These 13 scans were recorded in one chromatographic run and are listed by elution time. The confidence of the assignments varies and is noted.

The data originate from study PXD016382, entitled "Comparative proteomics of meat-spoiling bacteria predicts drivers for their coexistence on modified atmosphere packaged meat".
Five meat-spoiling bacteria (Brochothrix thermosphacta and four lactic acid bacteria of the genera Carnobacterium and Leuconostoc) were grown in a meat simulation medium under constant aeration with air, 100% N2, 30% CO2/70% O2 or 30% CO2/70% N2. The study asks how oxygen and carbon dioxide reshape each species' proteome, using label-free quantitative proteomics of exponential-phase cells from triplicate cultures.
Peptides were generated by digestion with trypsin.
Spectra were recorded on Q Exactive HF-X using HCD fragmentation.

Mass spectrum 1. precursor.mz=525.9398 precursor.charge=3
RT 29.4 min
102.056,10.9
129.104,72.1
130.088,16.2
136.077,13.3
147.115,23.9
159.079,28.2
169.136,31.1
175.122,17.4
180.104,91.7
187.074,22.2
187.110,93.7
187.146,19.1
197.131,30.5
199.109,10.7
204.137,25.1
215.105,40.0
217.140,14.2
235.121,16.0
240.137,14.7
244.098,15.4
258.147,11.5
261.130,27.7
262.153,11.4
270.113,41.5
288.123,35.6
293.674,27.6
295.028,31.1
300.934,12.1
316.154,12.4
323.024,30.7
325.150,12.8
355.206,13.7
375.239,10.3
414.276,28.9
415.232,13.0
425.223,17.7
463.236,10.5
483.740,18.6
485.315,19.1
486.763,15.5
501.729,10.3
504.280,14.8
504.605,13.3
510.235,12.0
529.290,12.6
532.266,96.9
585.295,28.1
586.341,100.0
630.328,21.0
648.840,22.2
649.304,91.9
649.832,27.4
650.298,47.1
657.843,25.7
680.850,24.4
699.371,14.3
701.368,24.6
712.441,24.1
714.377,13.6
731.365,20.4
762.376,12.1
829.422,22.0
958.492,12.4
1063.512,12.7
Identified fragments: imm. E at 102.056; y1 at 175.122; b2-CH4SO at 197.131; b2 at 261.130; y2 at 262.153; y5++ at 293.674; y3 at 375.239; y7++ at 415.232; y9++ at 529.290; y10-NH3++ at 585.295; y5 at 586.341; y11-H2O++ at 648.840; y11++ at 657.843; y6 at 701.368; y12++ at 731.365; y8 at 958.492
Plausible peptides:
- LM(+15.99)QEVEKDPNISR via the M+1 peak (prob. 99%)
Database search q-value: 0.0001

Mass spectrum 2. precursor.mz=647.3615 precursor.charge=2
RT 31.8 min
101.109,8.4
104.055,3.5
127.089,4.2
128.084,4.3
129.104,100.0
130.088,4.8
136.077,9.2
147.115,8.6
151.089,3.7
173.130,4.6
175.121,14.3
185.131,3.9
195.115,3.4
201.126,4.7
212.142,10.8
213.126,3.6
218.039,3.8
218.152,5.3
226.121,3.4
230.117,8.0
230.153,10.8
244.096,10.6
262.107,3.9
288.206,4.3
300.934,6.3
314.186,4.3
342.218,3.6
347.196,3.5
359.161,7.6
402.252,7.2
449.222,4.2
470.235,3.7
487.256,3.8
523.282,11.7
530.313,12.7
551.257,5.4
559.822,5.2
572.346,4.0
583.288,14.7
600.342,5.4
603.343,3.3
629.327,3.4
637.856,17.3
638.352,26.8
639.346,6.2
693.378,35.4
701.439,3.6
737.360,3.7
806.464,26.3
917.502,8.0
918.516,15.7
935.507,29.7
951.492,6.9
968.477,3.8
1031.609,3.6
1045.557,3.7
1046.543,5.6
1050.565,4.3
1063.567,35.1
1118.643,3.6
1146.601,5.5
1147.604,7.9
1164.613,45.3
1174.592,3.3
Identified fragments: a1 at 101.109; imm. Y at 136.077; y1 at 175.121; b2-H2O at 212.142; b2-NH3 at 213.126; internal-TQ at 230.117; b2 at 230.153; y2 at 288.206; y5++ at 347.196; internal-TQE at 359.161; y3 at 402.252; b4-NH3 at 470.235; b4 at 487.256; y8-H2O++ at 523.282; y4 at 530.313; a5 at 572.346; b5 at 600.342; precursor-H2O++ at 637.856; precursor-NH3++ at 638.352; y5 at 693.378; y6 at 806.464; y7-H2O at 917.502; y7 at 935.507; y8-H2O at 1045.557; y8-NH3 at 1046.543; y8 at 1063.567; y9-H2O at 1146.601; y9-NH3 at 1147.604; y9 at 1164.613
Plausible peptides:
- KTQEIYQNIR via the M+1 peak (prob. 99%)
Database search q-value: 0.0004

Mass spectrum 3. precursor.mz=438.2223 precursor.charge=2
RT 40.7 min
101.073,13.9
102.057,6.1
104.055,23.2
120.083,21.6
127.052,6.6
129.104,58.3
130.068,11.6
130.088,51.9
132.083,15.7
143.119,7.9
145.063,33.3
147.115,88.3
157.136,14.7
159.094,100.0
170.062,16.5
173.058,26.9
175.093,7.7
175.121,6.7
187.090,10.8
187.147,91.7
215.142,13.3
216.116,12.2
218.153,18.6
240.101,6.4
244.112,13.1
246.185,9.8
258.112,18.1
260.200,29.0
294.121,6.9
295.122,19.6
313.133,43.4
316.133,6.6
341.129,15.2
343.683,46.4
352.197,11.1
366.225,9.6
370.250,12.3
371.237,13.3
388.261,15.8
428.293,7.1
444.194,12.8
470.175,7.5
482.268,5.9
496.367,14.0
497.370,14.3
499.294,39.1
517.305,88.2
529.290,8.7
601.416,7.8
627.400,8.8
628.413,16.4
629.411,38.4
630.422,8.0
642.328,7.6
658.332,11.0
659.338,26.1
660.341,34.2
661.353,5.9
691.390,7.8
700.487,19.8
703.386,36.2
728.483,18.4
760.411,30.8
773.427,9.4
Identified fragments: imm. Q at 101.073; imm. E at 102.057; y1-H2O at 129.104; y1-NH3 at 130.088; a2 at 145.063; y1 at 147.115; imm. W at 159.094; b2 at 173.058; internal-GW-CO at 216.116; internal-EQ-H2O at 240.101; internal-GW at 244.112; internal-EQ at 258.112; y2 at 260.200; internal-WE at 316.133; b3-H2O at 341.129; y5-NH3++ at 343.683; y5++ at 352.197; y3-H2O at 370.250; y3-NH3 at 371.237; y3 at 388.261; internal-WEQ at 444.194; b4-H2O at 470.175; y4-H2O at 499.294; y4 at 517.305; y5 at 703.386; y6 at 760.411
Plausible peptides:
- N(+0.98)GWEQIK (prob. 99%)
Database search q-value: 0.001

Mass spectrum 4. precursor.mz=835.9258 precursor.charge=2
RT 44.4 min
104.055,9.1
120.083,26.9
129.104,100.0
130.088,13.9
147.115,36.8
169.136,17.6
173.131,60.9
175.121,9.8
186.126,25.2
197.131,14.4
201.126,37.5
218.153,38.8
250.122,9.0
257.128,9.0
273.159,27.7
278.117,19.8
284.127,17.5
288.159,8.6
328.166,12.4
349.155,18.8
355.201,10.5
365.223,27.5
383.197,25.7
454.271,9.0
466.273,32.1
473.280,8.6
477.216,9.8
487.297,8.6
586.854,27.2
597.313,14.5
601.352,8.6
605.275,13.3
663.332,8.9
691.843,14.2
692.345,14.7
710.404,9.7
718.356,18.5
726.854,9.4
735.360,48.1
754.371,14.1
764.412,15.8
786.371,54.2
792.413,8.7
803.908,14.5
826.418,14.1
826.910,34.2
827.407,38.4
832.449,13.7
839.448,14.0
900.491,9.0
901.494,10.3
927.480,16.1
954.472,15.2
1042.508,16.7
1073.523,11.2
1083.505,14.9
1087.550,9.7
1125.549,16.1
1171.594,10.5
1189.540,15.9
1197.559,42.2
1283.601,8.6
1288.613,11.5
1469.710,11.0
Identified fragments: imm. M at 104.055; imm. F at 120.083; y1-H2O at 129.104; y1-NH3 at 130.088; y1 at 147.115; a2 at 173.131; internal-GK at 186.126; b2 at 201.126; y2 at 218.153; internal-SGK at 273.159; b3 at 288.159; y3 at 365.223; y4 at 466.273; b5 at 473.280; y5 at 597.313; y11++ at 663.332; y12++ at 691.843; y12++ iso1 at 692.345; y6 at 710.404; y13++ at 735.360; precursor-H2O++ at 826.418; precursor-NH3++ at 826.910; precursor-NH3++ iso1 at 827.407; y7 at 839.448; y8 at 954.472; b10 at 1073.523; y10 at 1197.559; y13 at 1469.710
Plausible peptides:
- SLSGKNEDELMTFAK via the M+1 peak (prob. 99%)
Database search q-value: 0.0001

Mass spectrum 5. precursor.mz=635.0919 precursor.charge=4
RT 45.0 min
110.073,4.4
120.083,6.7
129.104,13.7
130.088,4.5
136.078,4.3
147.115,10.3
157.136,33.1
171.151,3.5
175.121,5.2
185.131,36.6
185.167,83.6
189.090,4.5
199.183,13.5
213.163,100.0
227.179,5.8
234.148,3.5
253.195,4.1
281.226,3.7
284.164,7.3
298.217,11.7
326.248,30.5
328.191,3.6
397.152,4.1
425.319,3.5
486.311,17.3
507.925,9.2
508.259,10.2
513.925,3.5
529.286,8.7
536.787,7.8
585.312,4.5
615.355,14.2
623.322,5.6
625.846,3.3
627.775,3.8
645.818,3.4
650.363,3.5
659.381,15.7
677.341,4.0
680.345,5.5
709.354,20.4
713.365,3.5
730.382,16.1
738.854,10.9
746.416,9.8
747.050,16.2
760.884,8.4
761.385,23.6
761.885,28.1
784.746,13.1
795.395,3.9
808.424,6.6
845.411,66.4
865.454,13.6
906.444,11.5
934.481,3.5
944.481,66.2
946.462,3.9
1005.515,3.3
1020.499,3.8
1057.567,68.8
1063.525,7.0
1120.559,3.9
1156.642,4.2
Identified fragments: imm. H at 110.073; y1-H2O at 129.104; y1-NH3 at 130.088; y1 at 147.115; a2 at 157.136; b2 at 185.131; b3 at 298.217; internal-SGDH at 397.152; y7 at 659.381; y20+++ at 680.345; y21+++ at 709.354; y8 at 746.416; y22+++ at 747.050; y23+++ at 784.746; y24+++ at 808.424; y17++ at 865.454; y9 at 906.444; y10 at 1005.515; y21++ at 1063.525
Plausible peptides:
- LALLSGDHPGIVKDDVC(+57.02)SPGGSTIK via the M+1 peak (prob. 90%)
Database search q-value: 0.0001

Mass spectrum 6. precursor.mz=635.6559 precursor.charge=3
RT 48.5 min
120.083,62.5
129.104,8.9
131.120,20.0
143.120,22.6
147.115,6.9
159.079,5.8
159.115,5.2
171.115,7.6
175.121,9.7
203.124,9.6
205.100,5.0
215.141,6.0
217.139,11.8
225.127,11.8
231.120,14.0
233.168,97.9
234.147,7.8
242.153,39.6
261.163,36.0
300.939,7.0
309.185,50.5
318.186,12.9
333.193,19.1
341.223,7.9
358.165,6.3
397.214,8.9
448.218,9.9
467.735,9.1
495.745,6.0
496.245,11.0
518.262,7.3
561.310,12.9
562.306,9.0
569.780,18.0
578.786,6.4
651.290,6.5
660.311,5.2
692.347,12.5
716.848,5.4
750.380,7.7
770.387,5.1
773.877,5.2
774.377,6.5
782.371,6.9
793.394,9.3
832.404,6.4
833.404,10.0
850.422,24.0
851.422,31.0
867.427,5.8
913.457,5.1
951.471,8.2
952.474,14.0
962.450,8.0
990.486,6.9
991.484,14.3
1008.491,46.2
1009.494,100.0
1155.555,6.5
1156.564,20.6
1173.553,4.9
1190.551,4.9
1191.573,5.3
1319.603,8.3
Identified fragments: nothing assigned
Plausible peptides: no peptide assigned

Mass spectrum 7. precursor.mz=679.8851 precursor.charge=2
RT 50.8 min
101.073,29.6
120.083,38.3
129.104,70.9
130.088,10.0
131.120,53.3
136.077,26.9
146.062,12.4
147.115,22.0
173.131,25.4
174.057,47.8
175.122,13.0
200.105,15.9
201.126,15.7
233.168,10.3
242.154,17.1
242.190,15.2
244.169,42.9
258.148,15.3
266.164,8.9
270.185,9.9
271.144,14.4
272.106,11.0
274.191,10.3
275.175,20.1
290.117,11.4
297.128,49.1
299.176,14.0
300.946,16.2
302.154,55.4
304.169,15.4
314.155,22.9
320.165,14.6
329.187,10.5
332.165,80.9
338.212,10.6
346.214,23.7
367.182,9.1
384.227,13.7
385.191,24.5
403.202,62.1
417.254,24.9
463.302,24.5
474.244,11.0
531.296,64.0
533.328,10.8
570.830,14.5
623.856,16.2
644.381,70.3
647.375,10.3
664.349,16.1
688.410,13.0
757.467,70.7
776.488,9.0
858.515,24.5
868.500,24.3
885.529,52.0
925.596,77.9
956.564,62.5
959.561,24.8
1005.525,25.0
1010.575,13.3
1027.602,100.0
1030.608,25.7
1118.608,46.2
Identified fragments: imm. Q at 101.073; y1-H2O at 129.104; y1-NH3 at 130.088; y1 at 147.115; internal-AQ at 200.105; internal-QL at 242.154; y2-NH3 at 258.148; internal-AAQ at 271.144; y2 at 275.175; internal-W(+31.99)A at 290.117; internal-INA at 299.176; a2 at 304.169; b2-H2O at 314.155; y3-NH3 at 329.187; b2 at 332.165; y3 at 346.214; internal-AAQL at 384.227; b3-H2O at 385.191; b3 at 403.202; y4 at 417.254; b4 at 474.244; y5 at 531.296; y6 at 644.381; y7 at 757.467; y8-NH3 at 868.500; y8 at 885.529; y9 at 956.564; y10-NH3 at 1010.575; y10 at 1027.602
Plausible peptides:
- LW(+31.99)AAQLINAAQK (prob. 90%)
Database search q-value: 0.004

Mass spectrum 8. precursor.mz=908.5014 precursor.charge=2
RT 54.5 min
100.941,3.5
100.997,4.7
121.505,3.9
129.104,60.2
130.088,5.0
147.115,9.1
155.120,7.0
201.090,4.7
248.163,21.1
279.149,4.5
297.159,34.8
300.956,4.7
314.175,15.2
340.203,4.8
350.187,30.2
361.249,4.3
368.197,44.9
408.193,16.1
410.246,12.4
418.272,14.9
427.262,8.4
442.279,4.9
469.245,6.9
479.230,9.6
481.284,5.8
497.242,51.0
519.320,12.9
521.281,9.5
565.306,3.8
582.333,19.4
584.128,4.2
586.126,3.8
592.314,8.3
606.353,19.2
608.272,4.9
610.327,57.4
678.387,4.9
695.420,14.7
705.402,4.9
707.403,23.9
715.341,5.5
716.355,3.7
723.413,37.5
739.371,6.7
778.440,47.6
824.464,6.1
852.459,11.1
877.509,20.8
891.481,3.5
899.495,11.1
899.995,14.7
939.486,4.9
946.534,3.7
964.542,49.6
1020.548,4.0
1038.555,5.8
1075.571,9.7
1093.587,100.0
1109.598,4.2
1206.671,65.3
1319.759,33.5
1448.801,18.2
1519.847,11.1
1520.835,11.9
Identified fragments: y1-H2O at 129.104; y1-NH3 at 130.088; y1 at 147.115; internal-AE at 201.090; y2 at 248.163; b3-H2O at 279.149; b3 at 297.159; internal-AEL at 314.175; a4 at 340.203; b4-H2O at 350.187; y3 at 361.249; b4 at 368.197; y4 at 418.272; internal-AELI at 427.262; a5 at 469.245; b5-H2O at 479.230; b5 at 497.242; y5 at 519.320; a6 at 582.333; b6-H2O at 592.314; y6 at 606.353; b6 at 610.327; a7 at 695.420; b7-H2O at 705.402; y7 at 707.403; b7 at 723.413; y8 at 778.440; y16++ at 824.464; b8 at 852.459; y9 at 877.509; precursor-H2O++ at 899.495; precursor-NH3++ at 899.995; b9 at 939.486; y10-H2O at 946.534; y10 at 964.542; b10-H2O at 1020.548; b10 at 1038.555; y11-H2O at 1075.571; y11 at 1093.587; b11 at 1109.598; y12 at 1206.671; y13 at 1319.759; y14 at 1448.801; y15 at 1519.847
Plausible peptides:
- AN(-17.03)KAELIESVATSTGLTK (prob. 75%)
- something else (prob. 25%)

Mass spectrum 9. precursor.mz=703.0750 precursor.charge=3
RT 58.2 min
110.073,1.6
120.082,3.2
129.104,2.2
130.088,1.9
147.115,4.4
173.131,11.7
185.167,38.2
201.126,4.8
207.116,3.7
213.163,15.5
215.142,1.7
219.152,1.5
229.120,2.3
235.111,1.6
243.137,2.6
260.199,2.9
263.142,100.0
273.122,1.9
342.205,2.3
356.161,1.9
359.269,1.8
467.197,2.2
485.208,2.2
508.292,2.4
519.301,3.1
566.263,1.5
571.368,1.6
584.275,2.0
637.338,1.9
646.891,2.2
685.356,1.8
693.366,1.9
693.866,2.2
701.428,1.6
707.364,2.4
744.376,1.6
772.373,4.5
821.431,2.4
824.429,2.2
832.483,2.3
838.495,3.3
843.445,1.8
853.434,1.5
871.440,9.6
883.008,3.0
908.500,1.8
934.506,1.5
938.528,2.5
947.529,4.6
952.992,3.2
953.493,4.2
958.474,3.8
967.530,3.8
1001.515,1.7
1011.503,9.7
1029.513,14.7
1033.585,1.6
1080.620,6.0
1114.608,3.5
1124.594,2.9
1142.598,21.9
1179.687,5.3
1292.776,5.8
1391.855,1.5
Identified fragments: imm. H at 110.073; y1-H2O at 129.104; y1-NH3 at 130.088; y1 at 147.115; a2 at 185.167; b2 at 213.163; y2 at 260.199; internal-TGN at 273.122; b3 at 342.205; y3 at 359.269; y11++ at 646.891; y6 at 701.428; y15++ at 832.483; y7 at 838.495; y16++ at 883.008; y17-H2O++ at 938.528; y17++ at 947.529; y8 at 967.530; y9 at 1080.620; y10 at 1179.687; y11 at 1292.776; y12 at 1391.855
Plausible peptides:
- LVETGNTVLVIEHNLDVIK via the M+1 peak (prob. 99%)
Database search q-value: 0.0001

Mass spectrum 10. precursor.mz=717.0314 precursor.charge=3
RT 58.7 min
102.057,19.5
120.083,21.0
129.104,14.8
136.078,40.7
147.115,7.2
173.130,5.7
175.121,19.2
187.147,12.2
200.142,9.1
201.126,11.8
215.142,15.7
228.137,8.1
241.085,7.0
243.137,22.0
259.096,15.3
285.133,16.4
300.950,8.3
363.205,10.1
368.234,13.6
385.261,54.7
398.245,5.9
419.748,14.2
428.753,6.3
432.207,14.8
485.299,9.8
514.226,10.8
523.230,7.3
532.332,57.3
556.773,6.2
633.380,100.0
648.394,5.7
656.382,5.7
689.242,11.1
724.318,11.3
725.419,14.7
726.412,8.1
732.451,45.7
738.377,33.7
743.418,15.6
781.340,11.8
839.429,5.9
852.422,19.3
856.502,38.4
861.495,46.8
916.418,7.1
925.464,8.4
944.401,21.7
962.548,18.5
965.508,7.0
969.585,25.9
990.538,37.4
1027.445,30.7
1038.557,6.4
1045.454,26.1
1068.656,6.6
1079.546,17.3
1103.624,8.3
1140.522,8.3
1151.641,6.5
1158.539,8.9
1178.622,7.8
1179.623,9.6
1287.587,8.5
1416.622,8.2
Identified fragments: imm. E at 102.057; imm. F at 120.083; imm. Y at 136.078; internal-VT-CO at 173.130; y1 at 175.121; internal-TL-CO at 187.147; internal-VT at 201.126; internal-TL at 215.142; internal-EE-H2O at 241.085; internal-LE at 243.137; internal-EE at 259.096; y3-NH3 at 368.234; y3 at 385.261; b3 at 432.207; b8-H2O++ at 514.226; b8++ at 523.230; y4 at 532.332; y5 at 633.380; b5 at 724.318; y6 at 732.451; b6 at 781.340; y7 at 861.495; b7 at 944.401; y8 at 990.538; b8-H2O at 1027.445; b8 at 1045.454; y9 at 1103.624; b9-H2O at 1140.522; b9 at 1158.539; b10 at 1287.587; b11 at 1416.622
Plausible peptides:
- FHFYEGYTLEEVTFPIR via the M+1 peak (prob. 99%)
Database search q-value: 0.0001

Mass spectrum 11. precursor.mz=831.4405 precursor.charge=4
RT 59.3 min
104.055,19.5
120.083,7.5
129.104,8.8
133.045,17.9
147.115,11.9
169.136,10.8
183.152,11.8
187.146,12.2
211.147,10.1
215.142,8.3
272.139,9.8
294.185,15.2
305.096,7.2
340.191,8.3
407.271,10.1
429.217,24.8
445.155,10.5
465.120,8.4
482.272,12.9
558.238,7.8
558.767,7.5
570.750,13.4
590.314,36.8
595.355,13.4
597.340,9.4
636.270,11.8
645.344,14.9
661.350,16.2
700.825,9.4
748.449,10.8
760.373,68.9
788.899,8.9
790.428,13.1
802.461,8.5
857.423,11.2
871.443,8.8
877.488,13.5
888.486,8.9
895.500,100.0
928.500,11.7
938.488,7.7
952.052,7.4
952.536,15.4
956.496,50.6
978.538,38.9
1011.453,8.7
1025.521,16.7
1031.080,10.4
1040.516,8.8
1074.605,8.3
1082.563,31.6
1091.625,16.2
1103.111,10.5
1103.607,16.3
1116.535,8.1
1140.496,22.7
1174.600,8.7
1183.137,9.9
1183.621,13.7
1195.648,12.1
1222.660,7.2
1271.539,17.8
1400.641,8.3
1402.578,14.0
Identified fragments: imm. F at 120.083; imm. C(cam) at 133.045; internal-PL-CO at 183.152; internal-TI-CO at 187.146; internal-PL at 211.147; internal-TI at 215.142; b2 at 272.139; internal-C(+57.02)GS at 305.096; internal-PIE at 340.191; b7++ at 429.217; internal-PVC(+57.02)GSG at 558.238; b9++ at 558.767; y5 at 590.314; internal-PIEAAL at 595.355; y17+++ at 597.340; b5 at 645.344; y6 at 661.350; b13-H2O++ at 700.825; b6 at 760.373; y15++ at 790.428; b7 at 857.423; b16++ at 871.443; y8 at 888.486; y17++ at 895.500; a8 at 928.500; b8-H2O at 938.488; y18++ at 952.052; b8 at 956.496; y20++ at 1031.080; y21++ at 1074.605; y10 at 1082.563; y22++ at 1103.111; y22++ iso1 at 1103.607; b9 at 1116.535; y23-NH3++ at 1174.600; y11 at 1195.648; b13-H2O at 1400.641
Plausible peptides:
- DRPLYDPVC(+57.02)GSGTIPIEAALIGHNIAPGFNR via the M+2 peak (prob. 99%)
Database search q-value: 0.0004

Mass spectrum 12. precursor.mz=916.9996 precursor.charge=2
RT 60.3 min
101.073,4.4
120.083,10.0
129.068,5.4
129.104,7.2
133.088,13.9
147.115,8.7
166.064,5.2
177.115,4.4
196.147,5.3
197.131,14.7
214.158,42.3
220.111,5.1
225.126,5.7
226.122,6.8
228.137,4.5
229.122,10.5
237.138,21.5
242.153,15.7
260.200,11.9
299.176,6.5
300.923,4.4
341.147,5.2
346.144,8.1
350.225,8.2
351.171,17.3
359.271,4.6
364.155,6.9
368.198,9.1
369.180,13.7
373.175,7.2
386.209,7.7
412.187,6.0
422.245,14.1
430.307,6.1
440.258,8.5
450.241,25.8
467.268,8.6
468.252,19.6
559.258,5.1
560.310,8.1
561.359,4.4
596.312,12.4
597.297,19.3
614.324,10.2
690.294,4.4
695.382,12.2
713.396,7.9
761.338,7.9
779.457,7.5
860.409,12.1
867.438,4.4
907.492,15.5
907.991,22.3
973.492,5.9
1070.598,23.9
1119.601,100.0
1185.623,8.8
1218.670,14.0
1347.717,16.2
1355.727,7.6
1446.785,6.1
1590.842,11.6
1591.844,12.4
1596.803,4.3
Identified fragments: a1 at 101.073; imm. F at 120.083; y1-H2O at 129.104; y1 at 147.115; internal-VP at 197.131; a2 at 214.158; b2-NH3 at 225.126; internal-PQ at 226.122; internal-VE at 229.122; b2 at 242.153; y2 at 260.200; b3 at 299.176; y3 at 359.271; b4-H2O at 368.198; b4-NH3 at 369.180; internal-GSVE at 373.175; b4 at 386.209; internal-PQDA at 412.187; y4 at 430.307; b5-H2O at 467.268; b5-NH3 at 468.252; internal-PQDAF at 559.258; y10++ at 560.310; b6-H2O at 596.312; b6-NH3 at 597.297; b6 at 614.324; b7-H2O at 695.382; b7 at 713.396; y7 at 779.457; precursor-H2O++ at 907.492; precursor-NH3++ at 907.991; y10 at 1119.601; y11 at 1218.670; y12 at 1347.717; y13 at 1446.785; y15 at 1590.842; y15 iso1 at 1591.844
Plausible peptides:
- QIGSVEVPQDAFMAVLK via the M+1 peak (prob. 99%)
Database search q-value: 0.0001

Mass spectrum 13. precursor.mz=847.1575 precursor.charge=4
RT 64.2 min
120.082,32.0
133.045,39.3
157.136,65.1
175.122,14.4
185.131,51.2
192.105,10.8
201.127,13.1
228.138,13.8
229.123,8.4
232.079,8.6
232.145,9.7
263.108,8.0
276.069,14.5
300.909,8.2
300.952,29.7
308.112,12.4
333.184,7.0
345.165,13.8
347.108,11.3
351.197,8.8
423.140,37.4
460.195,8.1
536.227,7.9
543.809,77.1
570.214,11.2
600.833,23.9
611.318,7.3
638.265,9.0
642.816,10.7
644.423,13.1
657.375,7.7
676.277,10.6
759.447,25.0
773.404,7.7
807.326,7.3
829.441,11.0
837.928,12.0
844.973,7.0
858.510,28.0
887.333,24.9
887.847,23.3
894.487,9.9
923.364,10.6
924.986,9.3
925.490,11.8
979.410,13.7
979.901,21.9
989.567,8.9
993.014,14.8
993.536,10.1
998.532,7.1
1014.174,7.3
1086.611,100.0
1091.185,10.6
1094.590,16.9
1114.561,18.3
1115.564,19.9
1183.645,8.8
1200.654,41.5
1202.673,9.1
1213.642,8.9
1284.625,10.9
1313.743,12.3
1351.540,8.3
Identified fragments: imm. F at 120.082; imm. C(cam) at 133.045; a2 at 157.136; y1 at 175.122; b2 at 185.131; internal-DL-CO at 201.127; internal-NL at 228.138; internal-DL at 229.123; internal-AC(+57.02) at 232.079; internal-DF at 263.108; internal-C(+57.02)D at 276.069; internal-FC(+57.02) at 308.112; b3 at 345.165; internal-AC(+57.02)D at 347.108; internal-C(+57.02)DF at 423.140; b4 at 460.195; internal-C(+57.02)FDL at 536.227; y9++ at 543.809; internal-FC(+57.02)FD at 570.214; y10++ at 600.833; y5 at 644.423; y11++ at 657.375; y6 at 759.447; y14++ at 844.973; y7 at 858.510; y15++ at 924.986; y15++ iso1 at 925.490; b15++ at 979.410; y8 at 989.567; y9 at 1086.611; y10 at 1200.654; y11 at 1313.743
Plausible peptides:
- IAC(+57.02)DFC(+57.02)QEHNLFC(+57.02)FDLLNPMVDEIVKR via the M+2 peak (prob. 45%)
- IAC(+57.02)DFC(+57.02)QEHN(+0.98)LFC(+57.02)FDLLNPMVDEIVKR via the M+1 peak (prob. 35%)
- IAC(+57.02)DFC(+57.02)Q(+0.98)EHNLFC(+57.02)FDLLNPMVDEIVKR via the M+1 peak (prob. 10%)